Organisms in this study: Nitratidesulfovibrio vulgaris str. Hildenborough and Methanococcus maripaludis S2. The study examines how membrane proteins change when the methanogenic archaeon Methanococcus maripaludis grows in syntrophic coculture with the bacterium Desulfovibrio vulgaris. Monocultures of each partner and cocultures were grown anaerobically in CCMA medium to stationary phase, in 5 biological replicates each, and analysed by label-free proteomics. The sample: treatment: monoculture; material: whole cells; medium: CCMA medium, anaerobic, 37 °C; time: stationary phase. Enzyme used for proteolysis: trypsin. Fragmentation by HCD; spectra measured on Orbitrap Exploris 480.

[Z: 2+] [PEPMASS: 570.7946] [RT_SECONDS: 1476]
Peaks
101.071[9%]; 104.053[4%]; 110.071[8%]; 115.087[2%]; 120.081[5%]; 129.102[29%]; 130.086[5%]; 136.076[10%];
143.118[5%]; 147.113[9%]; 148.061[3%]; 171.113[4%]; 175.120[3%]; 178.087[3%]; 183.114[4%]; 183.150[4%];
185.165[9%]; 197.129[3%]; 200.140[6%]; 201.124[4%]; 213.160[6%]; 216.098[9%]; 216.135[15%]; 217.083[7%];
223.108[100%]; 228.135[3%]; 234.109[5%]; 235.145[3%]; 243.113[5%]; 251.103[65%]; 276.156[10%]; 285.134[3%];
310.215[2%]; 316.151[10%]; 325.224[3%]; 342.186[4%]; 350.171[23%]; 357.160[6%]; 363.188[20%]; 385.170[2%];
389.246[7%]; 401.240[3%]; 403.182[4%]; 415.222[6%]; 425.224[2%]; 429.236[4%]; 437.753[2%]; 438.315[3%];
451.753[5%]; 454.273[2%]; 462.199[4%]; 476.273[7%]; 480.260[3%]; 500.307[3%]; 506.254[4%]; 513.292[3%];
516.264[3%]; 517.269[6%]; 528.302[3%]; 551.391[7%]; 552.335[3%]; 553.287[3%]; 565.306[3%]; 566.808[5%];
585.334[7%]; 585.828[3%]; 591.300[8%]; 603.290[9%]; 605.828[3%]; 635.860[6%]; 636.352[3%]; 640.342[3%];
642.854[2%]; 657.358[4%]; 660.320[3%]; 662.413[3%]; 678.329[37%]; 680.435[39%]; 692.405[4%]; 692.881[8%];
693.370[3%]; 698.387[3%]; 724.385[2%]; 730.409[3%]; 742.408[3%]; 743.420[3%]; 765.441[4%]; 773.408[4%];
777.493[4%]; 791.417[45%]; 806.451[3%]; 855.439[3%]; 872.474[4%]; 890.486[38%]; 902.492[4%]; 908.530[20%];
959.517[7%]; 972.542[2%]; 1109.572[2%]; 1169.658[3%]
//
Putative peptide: SYVLSDISKE (0.99)
Modified residues: none; Error: +3.2 ppm; Explained intensity: 53%; Cleavages seen: 8 of 9; From protein: Conserved hypothetical archaeal protein (MMP0222, Q6M0P7); Location: 70-79; Organism: Methanococcus maripaludis; Precursor neutral mass: 1139.575 Da; Residues the ladder does not order: S1-Y2
Annotation: 136.076 (Imm-Y), 148.061 (y1), 183.114 (int(LS-H2O)), 185.165 (int(VL-CO)), 201.124 (int(LS)), 213.160 (int(VL)), 216.135 (int(SK)), 223.108 (a2), 251.103 (b2), 276.156 (y2), 316.151 (int(LSD)), 350.171 (b3), 363.188 (y3), 403.182 (int(SDIS)), 415.222 (int(VLSD)), 429.236 (int(LSDI)), 476.273 (y4), 591.300 (y5), 660.320 (y6-H2O), 678.329 (y6), 773.408 (y7-H2O), 791.417 (y7), 872.474 (y8-H2O), 890.486 (y8)